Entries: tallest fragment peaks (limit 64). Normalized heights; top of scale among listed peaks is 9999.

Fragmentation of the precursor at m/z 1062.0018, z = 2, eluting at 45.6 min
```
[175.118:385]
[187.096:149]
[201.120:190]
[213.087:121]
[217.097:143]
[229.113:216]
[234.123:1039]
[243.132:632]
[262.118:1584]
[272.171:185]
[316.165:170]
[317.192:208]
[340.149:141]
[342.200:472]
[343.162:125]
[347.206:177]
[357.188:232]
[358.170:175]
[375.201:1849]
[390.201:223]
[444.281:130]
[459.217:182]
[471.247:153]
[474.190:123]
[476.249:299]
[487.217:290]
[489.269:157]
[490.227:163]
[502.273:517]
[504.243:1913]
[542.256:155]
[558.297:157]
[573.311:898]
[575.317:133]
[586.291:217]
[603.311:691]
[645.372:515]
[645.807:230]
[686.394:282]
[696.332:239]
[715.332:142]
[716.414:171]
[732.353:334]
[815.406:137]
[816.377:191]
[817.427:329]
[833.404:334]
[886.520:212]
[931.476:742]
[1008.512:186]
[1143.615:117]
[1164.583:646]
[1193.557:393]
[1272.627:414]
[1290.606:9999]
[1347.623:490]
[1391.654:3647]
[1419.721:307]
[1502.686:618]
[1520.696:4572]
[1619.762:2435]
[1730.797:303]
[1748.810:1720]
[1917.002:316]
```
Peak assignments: 175.118 y1+, 317.192 y3+, 502.273 y6+, 573.311 y7+, 686.394 y8+, 817.427 y9+, 931.476 y10+, 1193.557 y12+, 1290.606 y13+, 645.807 y13++, 1391.654 y14+, 696.332 y14++, 1520.696 y15+, 1619.762 y16+, 1748.810 y17+, 262.118 b2+, 375.201 b3+, 504.243 b4+, 603.311 b5+, 732.353 b6+, 833.404 b7+, 1502.686 y15-H2O+, 1730.797 y17-H2O+, 357.188 b3-H2O+, 487.217 b4-NH3+, 586.291 b5-NH3+, 715.332 b6-NH3+, 816.377 b7-NH3+, 234.123 a2+, 347.206 a3+, 476.249 a4+, 575.317 a5+, 243.132 internal LE, 316.165 internal MIA, 342.200 internal LEV, 390.201 internal FLE, 489.269 internal FLEV
Proposed sequence: NFLEVETPMMNMIAGGAAAR, 99%
Elemental formula: C90H147N25O28S3
Calculated monoisotopic mass: 2122.0010 Da
Precursor error: -5.6 ppm
Share of listed intensity explained: 87%
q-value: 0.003
Neutral mass: 2121.989 Da

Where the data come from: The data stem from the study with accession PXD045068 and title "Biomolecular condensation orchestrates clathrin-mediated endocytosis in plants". The specimen is from Arabidopsis thaliana. The study asks how the disordered TPLATE complex subunits AtEH1 and AtEH2 drive biomolecular condensation during clathrin-mediated endocytosis in plants. Proximity labelling with AtEH1 fused to TurboID in Arabidopsis cell suspension cultures identified proximal proteins, compared against a large set of TurboID experiments with unrelated baits. PSB-D Arabidopsis cell suspension cultures expressing AtEH1-linker-TurboID; biotinylated proteins streptavidin-enriched and digested; LC-MS/MS on Q Exactive; Mascot search; enrichment scored against unrelated-bait TurboID datasets. Sample conditions: strain: PSB-D; material: cell suspension culture. Digestion of the proteins employed trypsin. The mass spectrometer used for acquisition was Q Exactive.